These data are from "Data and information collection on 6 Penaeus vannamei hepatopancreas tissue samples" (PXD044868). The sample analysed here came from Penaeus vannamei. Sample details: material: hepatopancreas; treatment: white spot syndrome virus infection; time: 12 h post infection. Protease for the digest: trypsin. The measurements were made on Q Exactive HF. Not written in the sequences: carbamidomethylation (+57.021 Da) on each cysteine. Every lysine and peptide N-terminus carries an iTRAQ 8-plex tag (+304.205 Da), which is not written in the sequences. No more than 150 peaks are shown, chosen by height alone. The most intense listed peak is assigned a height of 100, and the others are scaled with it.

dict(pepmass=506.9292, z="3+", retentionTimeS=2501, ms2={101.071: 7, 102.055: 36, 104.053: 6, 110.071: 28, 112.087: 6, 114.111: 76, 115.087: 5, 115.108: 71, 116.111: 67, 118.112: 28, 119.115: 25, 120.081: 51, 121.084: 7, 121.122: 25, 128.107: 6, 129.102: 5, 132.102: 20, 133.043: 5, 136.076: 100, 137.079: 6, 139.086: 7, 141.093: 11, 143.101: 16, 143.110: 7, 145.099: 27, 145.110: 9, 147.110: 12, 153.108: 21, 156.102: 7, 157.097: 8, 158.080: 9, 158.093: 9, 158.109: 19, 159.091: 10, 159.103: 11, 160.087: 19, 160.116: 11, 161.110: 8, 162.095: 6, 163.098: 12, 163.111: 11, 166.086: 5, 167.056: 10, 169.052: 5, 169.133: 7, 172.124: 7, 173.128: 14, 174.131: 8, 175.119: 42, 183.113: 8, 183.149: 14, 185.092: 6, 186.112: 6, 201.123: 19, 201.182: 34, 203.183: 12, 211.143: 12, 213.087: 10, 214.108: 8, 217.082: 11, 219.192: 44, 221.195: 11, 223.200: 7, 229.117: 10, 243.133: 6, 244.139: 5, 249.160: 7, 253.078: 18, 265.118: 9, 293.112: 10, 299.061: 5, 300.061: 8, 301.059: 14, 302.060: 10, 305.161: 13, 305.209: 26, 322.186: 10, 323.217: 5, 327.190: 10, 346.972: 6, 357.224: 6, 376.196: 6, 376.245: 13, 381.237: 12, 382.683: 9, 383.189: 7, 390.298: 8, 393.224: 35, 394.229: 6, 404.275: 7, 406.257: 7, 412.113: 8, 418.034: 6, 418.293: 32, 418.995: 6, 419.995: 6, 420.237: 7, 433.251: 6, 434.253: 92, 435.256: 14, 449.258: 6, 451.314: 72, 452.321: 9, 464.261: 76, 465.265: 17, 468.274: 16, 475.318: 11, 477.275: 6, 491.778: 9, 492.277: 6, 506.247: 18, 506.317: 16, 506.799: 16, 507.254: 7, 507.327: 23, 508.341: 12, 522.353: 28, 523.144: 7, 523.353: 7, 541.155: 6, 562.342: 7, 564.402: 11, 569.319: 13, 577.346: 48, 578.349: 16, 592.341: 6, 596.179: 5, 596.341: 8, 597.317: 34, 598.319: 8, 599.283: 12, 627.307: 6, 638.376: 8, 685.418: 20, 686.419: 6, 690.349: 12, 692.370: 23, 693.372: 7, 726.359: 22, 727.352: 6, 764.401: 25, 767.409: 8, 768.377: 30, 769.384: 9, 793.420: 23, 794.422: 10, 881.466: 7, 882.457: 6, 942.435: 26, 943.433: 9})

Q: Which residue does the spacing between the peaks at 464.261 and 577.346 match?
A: A difference of 113.085 is observed; it matches leucine or isoleucine (L/I), residue mass 113.084.

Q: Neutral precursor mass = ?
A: 1517.766 Da, the result of (m/z minus 1.00728) times 3.

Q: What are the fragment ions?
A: 175.119 y_1 +R, 322.186 y_2 +F, 393.224 y_3 +A, 464.261 y_4 +A, 577.346 y_5 +L, 692.370 y_6 +D, 793.420 y_7 +T, 434.253 b_1 +E, 597.317 b_2 +Y, 726.359 b_3 +E, 942.435 b_5 +TD, 158.093 y_1-17, 305.161 y_2-17, 376.196 y_3-17, 406.257 a_1, 569.319 a_2, 102.055 imm. E, 112.087 imm. R-17, 136.076 imm. Y, 114.111 tag reporter, 115.108 tag reporter, 116.111 tag reporter, 118.112 tag reporter, 119.115 tag reporter, 121.122 tag reporter, 137.079 imm. Y 13C, 394.229 y_3 13C, 435.256 b_1 13C, 465.265 y_4 13C, 578.349 y_5 13C, 598.319 b_2 13C, 693.372 y_6 13C, 794.422 y_7 13C, 943.433 b_5 13C

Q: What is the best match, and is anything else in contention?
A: EYETDLAAFR
P(correct): 0.99
Also possible: n/a

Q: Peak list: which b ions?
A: b1, b2, b3 and b5.

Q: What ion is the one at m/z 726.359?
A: mz=726.359; ion=b_3; description=the first 3 residues (EYE), charge 1+

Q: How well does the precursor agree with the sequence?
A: Against the calculated m/z of 506.9296, the error is -0.7 ppm.